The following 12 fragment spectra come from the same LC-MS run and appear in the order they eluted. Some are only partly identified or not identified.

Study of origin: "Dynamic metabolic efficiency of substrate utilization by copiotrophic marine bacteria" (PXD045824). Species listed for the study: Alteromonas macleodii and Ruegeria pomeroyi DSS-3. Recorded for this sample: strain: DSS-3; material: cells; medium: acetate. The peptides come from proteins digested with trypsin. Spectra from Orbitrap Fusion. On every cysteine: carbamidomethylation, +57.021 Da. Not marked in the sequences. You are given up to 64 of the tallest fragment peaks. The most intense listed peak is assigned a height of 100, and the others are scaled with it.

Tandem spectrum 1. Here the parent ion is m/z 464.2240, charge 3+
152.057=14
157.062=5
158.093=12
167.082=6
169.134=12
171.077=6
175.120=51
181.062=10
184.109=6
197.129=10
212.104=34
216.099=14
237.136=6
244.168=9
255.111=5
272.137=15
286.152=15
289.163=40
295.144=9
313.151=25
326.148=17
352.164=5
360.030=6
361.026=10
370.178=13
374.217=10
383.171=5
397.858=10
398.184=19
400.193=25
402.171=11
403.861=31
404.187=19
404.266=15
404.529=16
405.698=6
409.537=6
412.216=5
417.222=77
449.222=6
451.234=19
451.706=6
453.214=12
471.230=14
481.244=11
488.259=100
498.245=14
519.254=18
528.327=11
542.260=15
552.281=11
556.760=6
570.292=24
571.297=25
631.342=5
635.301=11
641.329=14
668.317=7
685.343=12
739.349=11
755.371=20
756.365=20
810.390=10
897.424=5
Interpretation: VPNTSAANM(ox)AQNR via the M+1 peak
Match confidence: 99%
Matched intensity: 57%
Peak annotations: y4 (488.259) | y3 (417.222) | y1 (175.120) | y2 (289.163) | int. PN (212.104) | y5-CH4SO (571.297) | int. PNT (313.151) | y3-NH3 (400.193) | b6 (570.292) | b8 (755.371) | y2-NH3 (272.137) | int. PNTSAA (542.260) | int. NT (216.099) | y4-NH3 (471.230) | b7 (641.329) | a2 (169.134) | y1-NH3 (158.093) | y6-CH4SO (685.343) | b5-H2O (481.244) | b6-H2O (552.281) | y5 (635.301) | b2 (197.129) | int. PNT-H2O (295.144) | int. PN-CO (184.109)

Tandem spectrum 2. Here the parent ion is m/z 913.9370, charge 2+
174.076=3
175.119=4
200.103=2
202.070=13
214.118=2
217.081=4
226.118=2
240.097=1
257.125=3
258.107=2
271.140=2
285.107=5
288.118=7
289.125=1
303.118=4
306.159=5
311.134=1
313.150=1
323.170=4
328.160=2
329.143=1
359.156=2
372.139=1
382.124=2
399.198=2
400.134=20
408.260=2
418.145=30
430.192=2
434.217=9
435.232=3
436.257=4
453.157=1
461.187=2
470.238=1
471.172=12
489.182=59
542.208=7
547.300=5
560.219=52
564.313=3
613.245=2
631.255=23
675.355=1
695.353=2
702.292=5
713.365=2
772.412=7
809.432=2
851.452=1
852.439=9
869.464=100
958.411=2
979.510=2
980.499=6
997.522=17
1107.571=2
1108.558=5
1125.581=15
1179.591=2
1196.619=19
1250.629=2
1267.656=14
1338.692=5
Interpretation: unidentified

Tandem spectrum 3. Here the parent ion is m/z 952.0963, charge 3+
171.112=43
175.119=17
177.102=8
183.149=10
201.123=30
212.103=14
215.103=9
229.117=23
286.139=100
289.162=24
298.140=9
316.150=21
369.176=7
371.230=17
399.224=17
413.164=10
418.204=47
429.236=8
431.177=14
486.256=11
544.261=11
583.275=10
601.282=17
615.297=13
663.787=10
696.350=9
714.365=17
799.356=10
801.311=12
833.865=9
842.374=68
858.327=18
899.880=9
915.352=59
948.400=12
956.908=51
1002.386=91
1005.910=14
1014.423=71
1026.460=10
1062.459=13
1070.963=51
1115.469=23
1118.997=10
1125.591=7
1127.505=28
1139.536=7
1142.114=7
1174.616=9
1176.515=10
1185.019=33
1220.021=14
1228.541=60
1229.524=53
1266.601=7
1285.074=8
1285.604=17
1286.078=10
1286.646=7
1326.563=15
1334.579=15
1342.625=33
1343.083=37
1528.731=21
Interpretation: AVDLSDLIDNDSRNPNLSGGGD(-h2o)GGDENR
Match confidence: 45%
Close rivals: AVDLSDLIDNDSRNPNLSGGGDGGD(-h2o)ENR (45%); something unlisted (10%)
The doubt is over which residue is modified.
Peak annotations (top candidate): b3 (286.139) | y11 (1002.386) | y20^2 (1014.423) | y17^2 (842.374) | y24^2 (1228.541) | y10 (915.352) | y21^2 (1070.963) | y19^2 (956.908) | y3 (418.204) | b2 (171.112) | y23^2 (1185.019) | int. LS (201.123) | y22^2 (1127.505) | y2 (289.162) | y12 (1115.469) | int. DL (229.117) | int. DLS (316.150) | b14 (1528.731) | y9 (858.327) | b6 (601.282) | b4 (399.224) | b7 (714.365) | a4 (371.230) | y1 (175.119) | y14 (1326.563) | y20-NH3^2 (1005.910) | int. DLSD (431.177) | int. NP (212.103) | y24-NH3^2 (1220.021) | y21-NH3^2 (1062.459) | y19-NH3^2 (948.400) | y8 (801.311) | b5 (486.256) | y23-NH3^2 (1176.515) | y22-NH3^2 (1118.997) | b6-H2O (583.275) | y14^2 (663.787) | int. DLS-H2O (298.140) | int. VD (215.103) | y17-NH3^2 (833.865) | b7-H2O (696.350) | y18^2 (899.880) | int. LSDL (429.236) | y25^2 (1285.074)

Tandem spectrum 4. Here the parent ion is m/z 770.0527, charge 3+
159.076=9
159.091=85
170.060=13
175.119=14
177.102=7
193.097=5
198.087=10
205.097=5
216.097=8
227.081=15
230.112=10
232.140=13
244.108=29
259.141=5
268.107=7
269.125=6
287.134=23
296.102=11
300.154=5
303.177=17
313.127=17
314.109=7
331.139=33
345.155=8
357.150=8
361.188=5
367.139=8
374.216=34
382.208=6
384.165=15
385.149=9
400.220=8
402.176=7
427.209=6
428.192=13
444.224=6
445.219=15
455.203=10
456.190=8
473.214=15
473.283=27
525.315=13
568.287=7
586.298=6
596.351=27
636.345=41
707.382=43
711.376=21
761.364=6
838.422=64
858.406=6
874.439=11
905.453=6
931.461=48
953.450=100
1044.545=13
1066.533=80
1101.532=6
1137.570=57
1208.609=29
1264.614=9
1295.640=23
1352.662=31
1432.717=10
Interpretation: GFGTVGAQASPAGYLGYDAGLT(-h2o)PR
Match confidence: 35%
Close rivals: something unlisted (65%)
Peak annotations: y9 (931.461) | b3-H2O (244.108) | y6 (596.351) | y7 (711.376) | y1 (175.119) | y5 (525.315) | y10 (1044.545) | y8 (874.439) | y14 (1432.717) | b4-H2O (345.155) | a2 (177.102) | b13 (1101.532) | b10-H2O (858.406) | b5-H2O (444.224) | b2 (205.097)

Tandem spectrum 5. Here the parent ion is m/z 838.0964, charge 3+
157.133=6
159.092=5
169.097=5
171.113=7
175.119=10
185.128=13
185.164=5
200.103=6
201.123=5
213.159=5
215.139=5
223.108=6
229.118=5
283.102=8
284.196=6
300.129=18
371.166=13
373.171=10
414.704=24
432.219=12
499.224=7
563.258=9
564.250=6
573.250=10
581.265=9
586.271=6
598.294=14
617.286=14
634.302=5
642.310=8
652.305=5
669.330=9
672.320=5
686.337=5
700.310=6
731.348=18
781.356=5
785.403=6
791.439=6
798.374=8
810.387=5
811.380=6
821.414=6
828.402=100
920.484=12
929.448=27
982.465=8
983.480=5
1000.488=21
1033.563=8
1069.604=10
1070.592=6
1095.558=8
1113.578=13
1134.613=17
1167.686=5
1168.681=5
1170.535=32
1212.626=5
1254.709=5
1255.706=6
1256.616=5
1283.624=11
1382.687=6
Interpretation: NGQAQVAESGLDLVLATP(ox)PAMGGNGK via the M+1 peak
Match confidence: 60%
Close rivals: NGQAQVAESGLDLVLATPPAM(ox)GGNGK via the M+1 peak (25%)
The doubt is over which residue is modified.
Peak annotations (top candidate): b12 (1170.535) | y8 (731.348) | b3 (300.129) | b6 (598.294) | b4 (371.166) | y5 (432.219) | b13 (1283.624) | int. SGLD (373.171) | b6-NH3 (581.265) | y6 (563.258) | b7 (669.330) | b8 (798.374) | b3-NH3 (283.102) | b5 (499.224) | b14 (1382.687) | int. VLA (284.196) | y7 (634.302) | b7-NH3 (652.305)

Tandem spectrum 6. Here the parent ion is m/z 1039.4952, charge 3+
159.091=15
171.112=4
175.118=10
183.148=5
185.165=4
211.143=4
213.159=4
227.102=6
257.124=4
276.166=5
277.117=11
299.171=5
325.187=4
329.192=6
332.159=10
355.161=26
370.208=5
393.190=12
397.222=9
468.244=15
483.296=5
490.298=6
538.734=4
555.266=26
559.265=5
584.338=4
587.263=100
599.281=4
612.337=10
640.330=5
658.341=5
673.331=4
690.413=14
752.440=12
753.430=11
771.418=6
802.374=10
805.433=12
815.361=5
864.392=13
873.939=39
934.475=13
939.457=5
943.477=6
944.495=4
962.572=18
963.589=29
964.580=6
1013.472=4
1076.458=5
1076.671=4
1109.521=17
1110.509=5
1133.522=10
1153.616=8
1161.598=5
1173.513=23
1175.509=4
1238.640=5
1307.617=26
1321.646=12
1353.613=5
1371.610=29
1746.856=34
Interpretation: LGQALEPYAPLWFEEPTPPDNLEDM(ox)AR via the M+1 peak
Match confidence: 99%
Matched intensity: 51%
Peak annotations: y10^2 (587.263) | y12 (1371.610) | y10-CH4SO^2 (555.266) | y12-CH4SO (1307.617) | y10 (1173.513) | y10-CH4SO (1109.521) | imm W (159.091) | y7 (864.392) | y3 (393.190) | int. PLWFEE (802.374) | int. PYA (332.159) | y1 (175.118) | b6 (612.337) | int. PLW (397.222) | b11 (1153.616) | y3-CH4SO (329.192) | b9 (943.477) | y9 (1076.458) | b4 (370.208) | b5 (483.296) | b3 (299.171) | y14^2 (815.361) | y12-H2O (1353.613) | y9^2 (538.734) | a6 (584.338) | int. PLWFE (673.331) | int. GQA (257.124) | b2 (171.112)

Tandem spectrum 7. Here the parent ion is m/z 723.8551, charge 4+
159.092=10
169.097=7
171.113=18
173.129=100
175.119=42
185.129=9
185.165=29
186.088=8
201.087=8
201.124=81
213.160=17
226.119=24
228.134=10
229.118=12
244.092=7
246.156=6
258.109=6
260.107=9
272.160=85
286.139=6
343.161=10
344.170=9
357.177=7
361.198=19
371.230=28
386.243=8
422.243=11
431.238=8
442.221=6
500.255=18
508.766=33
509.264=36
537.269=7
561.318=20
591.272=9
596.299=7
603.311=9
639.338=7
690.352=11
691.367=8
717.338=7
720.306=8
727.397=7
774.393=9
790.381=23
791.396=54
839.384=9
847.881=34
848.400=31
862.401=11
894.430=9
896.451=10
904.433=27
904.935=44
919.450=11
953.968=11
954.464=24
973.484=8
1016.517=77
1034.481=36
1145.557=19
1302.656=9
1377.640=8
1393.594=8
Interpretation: SLAVLDGAVCVLDANAGVEPQTETVWR plus a sodium ion in place of a proton (+21.982 Da), site not determined
Match confidence: 90%
Peak annotations: a2 (173.129) | b3 (272.160) | b2 (201.124) | y8 (1016.517) | y6 (791.396) | y16^2 isotope (904.935) | y1 (175.119) | y8^2 isotope (509.264) | y15^2 (847.881) | y8^2 (508.766) | int. VL-CO (185.165) | b4 (371.230) | y16^2 (904.433) | int. PQ (226.119) | y17^2 isotope (954.464) | y14^2 (790.381) | y4 (561.318) | y2 (361.198) | int. AV (171.113) | y8-NH3^2 (500.255) | int. VL (213.160) | int. LD (229.118) | y7 (919.450) | y17^2 (953.968) | y5 (690.352) | int. GAV (228.134) | imm W (159.092) | int. DGAV (343.161) | int. LA (185.129) | y15-NH3^2 (839.384) | int. VC (260.107) | y2-NH3 (344.170) | int. AN (186.088) | y12-NH3 (1377.640) | b8 (727.397) | int. DGA (244.092) | int. LDGA (357.177) | int. LDG (286.139)

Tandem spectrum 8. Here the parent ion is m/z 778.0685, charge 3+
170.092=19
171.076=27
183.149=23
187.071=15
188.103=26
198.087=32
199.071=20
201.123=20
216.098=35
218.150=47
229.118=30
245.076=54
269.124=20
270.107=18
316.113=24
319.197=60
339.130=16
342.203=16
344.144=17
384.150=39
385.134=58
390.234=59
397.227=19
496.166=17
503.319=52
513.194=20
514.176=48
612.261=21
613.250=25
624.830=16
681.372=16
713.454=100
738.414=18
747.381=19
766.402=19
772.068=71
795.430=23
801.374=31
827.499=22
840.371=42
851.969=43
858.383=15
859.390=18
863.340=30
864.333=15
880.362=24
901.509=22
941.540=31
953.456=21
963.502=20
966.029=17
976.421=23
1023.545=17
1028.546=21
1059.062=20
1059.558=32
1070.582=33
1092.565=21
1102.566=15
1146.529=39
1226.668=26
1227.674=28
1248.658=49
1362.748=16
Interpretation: QSADEVLDLLGVENNPILATAK + a sodium ion in place of a proton (+21.982 Da) (site open)
Match confidence: 90%
Peak annotations: y7 (713.454) | prec-H2O^3 (772.068) | y3 (319.197) | y4 (390.234) | b4-NH3 (385.134) | int. DE (245.076) | y5 (503.319) | y12 (1248.658) | b5-NH3 (514.176) | y2 (218.150) | y16^2 (851.969) | b8-H2O (840.371) | b4-H2O (384.150) | b2 (216.098) | b2-H2O (198.087) | y20^2 isotope (1059.558) | y9 (941.540) | int. EV (229.118) | a2 (188.103) | b6-NH3 (613.250) | int. ADE (316.113) | y15^2 (795.430) | y17^2 (901.509) | y8 (827.499) | b6-H2O (612.261) | b9-H2O (953.456) | y10 (1092.565) | y20^2 (1059.062) | b5-H2O (513.194) | y2-NH3 (201.123) | b3-H2O (269.124) | b2-NH3 (199.071) | b3-NH3 (270.107) | y18^2 (966.029) | int. DEV (344.144) | y19^2 (1023.545) | y12^2 (624.830) | y13^2 (681.372) | int. EVL (342.203) | y21^2 (1102.566) | b8 (858.383) | int. AD (187.071)

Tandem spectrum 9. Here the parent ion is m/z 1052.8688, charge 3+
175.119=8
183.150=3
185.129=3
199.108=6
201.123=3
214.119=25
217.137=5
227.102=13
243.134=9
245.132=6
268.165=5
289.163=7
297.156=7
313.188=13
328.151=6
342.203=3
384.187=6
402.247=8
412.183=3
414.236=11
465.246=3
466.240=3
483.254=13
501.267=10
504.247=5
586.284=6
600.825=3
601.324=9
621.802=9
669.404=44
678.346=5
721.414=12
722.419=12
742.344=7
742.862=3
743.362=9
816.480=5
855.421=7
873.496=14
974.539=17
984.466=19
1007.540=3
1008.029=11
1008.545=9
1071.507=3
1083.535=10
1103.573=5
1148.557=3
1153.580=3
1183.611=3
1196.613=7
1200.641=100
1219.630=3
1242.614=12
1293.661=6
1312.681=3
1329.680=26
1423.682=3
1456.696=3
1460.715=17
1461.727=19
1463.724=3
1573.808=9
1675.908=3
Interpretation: VNVTSPN(deam)GTTQAALEVLMEPETGFPGLLNR
Match confidence: 85%
Close rivals: something unlisted (15%)
Matched intensity: 66%
Peak annotations: y11 (1200.641) | y6 (669.404) | y12 (1329.680) | b2 (214.119) | y13 isotope (1461.727) | y13 (1460.715) | y9 (974.539) | y8 (873.496) | b5-H2O (483.254) | int. EP (227.102) | b3 (313.188) | b4 (414.236) | b5 (501.267) | int. LE (243.134) | y14 (1573.808) | y1 (175.119) | y3 (402.247) | y2 (289.163) | int. PET (328.151) | int. EP-CO (199.108) | int. LM (245.132) | int. LM-CO (217.137) | int. PGL (268.165) | y7 (816.480) | int. LEV (342.203) | y11-NH3 (1183.611) | int. AL (185.129) | int. VT (201.123) | y11^2 (600.825) | y28-NH3^2 (1463.724)

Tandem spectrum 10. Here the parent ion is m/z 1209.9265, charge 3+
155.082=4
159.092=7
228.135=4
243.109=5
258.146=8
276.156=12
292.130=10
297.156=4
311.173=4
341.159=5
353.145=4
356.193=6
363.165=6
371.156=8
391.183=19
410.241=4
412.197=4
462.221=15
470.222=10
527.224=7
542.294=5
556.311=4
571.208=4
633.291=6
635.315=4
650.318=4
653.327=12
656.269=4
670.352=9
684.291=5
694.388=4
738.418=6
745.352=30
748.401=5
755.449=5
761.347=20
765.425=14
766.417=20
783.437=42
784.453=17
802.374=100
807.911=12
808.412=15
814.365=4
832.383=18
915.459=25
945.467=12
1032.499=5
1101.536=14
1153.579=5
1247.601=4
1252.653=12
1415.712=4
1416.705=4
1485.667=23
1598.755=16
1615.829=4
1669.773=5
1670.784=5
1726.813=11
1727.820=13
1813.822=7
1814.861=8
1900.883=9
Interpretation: LGASVQNIPGSEVYQALSSGAID(-h2o)GTEWIGPWADEK
Match confidence: 65%
Close rivals: LGASVQNIPGSEVYQALSSGAIDGT(-h2o)EWIGPWADEK (20%); something unlisted (15%)
The doubt is over which residue is modified.
Peak annotations (top candidate): y7 (802.374) | b8 (783.437) | y6 (745.352) | y8 (915.459) | y13 (1485.667) | b8-NH3 (766.417) | y3 (391.183) | y14 (1598.755) | y4 (462.221) | y9 (1101.536) | b8-H2O (765.425) | y16 isotope (1727.820) | y2 (276.156) | b13 (1252.653) | b7-NH3 (653.327) | y16 (1726.813) | int. YQ (292.130) | int. PGSEV (470.222) | b7 (670.352) | y18 (1900.883) | int. PGSE (371.156) | y2-H2O (258.146) | imm W (159.092) | y17 (1813.822) | int. QNI (356.193) | int. YQA (363.165) | int. PGSEVY (633.291) | b12 (1153.579) | int. GPW (341.159) | y15 isotope (1670.784) | int. QN (243.109) | y15 (1669.773) | b14 isotope (1416.705) | b5-H2O (410.241) | b6 (556.311) | int. GPWA (412.197) | b14 (1415.712) | b4-H2O (311.173) | int. PG (155.082) | int. VQ (228.135)

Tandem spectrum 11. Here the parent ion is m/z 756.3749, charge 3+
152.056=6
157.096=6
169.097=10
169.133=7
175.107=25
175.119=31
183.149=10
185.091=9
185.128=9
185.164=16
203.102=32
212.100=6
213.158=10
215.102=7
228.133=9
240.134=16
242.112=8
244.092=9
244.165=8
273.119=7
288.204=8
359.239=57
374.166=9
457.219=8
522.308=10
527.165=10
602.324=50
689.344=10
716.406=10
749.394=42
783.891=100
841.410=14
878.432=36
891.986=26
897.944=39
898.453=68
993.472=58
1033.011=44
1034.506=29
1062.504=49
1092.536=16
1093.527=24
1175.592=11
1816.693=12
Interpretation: TTGNVIDPLEIVDEFGADALR with a sodium ion in place of a proton (+21.982 Da) (unlocalised)
Match confidence: 90%
Peak annotations: y14^2 (783.891) | y16^2 isotope (898.453) | y9 (993.472) | y3 (359.239) | y6 (602.324) | b10 (1062.504) | y19^2 (1033.011) | y7 (749.394) | y16^2 (897.944) | y8 (878.432) | b2 (203.102) | y1 (175.119) | a10 (1034.506) | a2 (175.107) | int. VI-CO (185.164) | y10 (1092.536) | y15^2 (841.410) | b11 (1175.592) | int. VI (213.158) | int. PLE(na)IVD (689.344) | b2-H2O (185.091) | int. GAD (244.092) | b4 (374.166) | int. AL (185.128) | y2 (288.204) | b3-H2O (242.112) | int. TGN (273.119) | int. VD (215.102)

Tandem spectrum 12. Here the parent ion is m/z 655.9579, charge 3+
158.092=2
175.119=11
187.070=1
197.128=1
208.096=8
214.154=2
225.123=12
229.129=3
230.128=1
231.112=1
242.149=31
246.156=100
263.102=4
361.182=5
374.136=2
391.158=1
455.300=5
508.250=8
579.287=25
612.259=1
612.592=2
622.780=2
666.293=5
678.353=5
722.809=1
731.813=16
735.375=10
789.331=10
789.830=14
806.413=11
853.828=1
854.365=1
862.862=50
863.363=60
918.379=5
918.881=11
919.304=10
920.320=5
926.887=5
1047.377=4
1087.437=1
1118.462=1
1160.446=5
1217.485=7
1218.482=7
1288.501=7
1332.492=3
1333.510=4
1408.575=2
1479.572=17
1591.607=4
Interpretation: LQFDMSAETDAGVAFDAR with a sodium ion in place of a proton (+21.982 Da); the site is not settled
Match confidence: 90%
Peak annotations: y2 (246.156) | y16^2 isotope (863.363) | y16^2 (862.862) | b2 (242.149) | y5 (579.287) | y14^2 (731.813) | y15^2 isotope (789.830) | b2-NH3 (225.123) | y1 (175.119) | y17-NH3^2 isotope (918.881) | y8 (806.413) | y7 (735.375) | y15^2 (789.331) | y4 (508.250) | b12 (1288.501) | y17-NH3^2 (918.379) | y17^2 (926.887) | b10 (1160.446) | y13^2 (666.293) | y3 (361.182) | y6 (678.353) | int. FD (263.102) | y2-NH3 (229.129) | a2 (214.154) | y1-NH3 (158.092) | y12^2 (622.780) | y14-H2O^2 (722.809) | int. DA (187.070) | int. QFD (391.158)